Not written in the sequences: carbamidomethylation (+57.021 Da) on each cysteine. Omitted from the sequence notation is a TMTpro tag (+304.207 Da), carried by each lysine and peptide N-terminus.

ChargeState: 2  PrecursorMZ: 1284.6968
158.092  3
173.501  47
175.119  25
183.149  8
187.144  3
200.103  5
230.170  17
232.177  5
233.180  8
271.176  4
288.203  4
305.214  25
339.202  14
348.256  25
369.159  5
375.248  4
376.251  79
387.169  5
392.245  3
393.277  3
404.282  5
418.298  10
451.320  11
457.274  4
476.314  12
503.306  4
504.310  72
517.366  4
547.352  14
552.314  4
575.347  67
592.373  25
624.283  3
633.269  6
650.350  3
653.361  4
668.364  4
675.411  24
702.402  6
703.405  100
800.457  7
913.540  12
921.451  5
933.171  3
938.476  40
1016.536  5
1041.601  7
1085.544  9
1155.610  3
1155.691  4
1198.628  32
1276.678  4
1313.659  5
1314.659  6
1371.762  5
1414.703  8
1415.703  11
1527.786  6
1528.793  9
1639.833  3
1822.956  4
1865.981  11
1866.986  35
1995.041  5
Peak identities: y1 +R = 175.12 | y2 +L = 288.20 | y4 +YT = 552.31 | y5 +T = 653.36 | y8 +PGM = 938.48 | y9 +F = 1085.54 | y10 +L = 1198.63 | y11 +D = 1313.66 | y12 +T = 1414.70 | y13 +L = 1527.79 | y16 +PIQ = 1865.98 | b1 +A = 376.25 | b2 +Q = 504.31 | b3 +A = 575.35 | b4 +Q = 703.41 | b5 +P = 800.46 | b6 +I = 913.54 | b7 +Q = 1041.60 | y1-NH3 = 158.09 | y2-NH3 = 271.18 | y8-NH3 = 921.45 | a1 = 348.26 | a2 = 476.31 | a3 = 547.35 | a4 = 675.41 | int. QA = 200.10 | int. QPI = 339.20 | int. PGMT = 387.17 | int. PIQLTD = 668.36 | whole tag = 305.21 | y11 isotope = 1314.66 | y12 isotope = 1415.70 | y13 isotope = 1528.79
Peptide: AQAQPIQLTDLFPGMTYTLR (99%)
Elemental formula: C110[13C]7H187N27[15N]2O33S
Protein: Neurofascin (Nfasc, P97685)
Protein positions: 1057-1076
Protein's organism: Rattus norvegicus

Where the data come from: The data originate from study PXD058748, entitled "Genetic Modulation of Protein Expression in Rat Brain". Species of origin: Rattus norvegicus. Sample conditions: material: whole brain. Enzyme: trypsin. Precursors were fragmented using HCD; instrument: Orbitrap Fusion.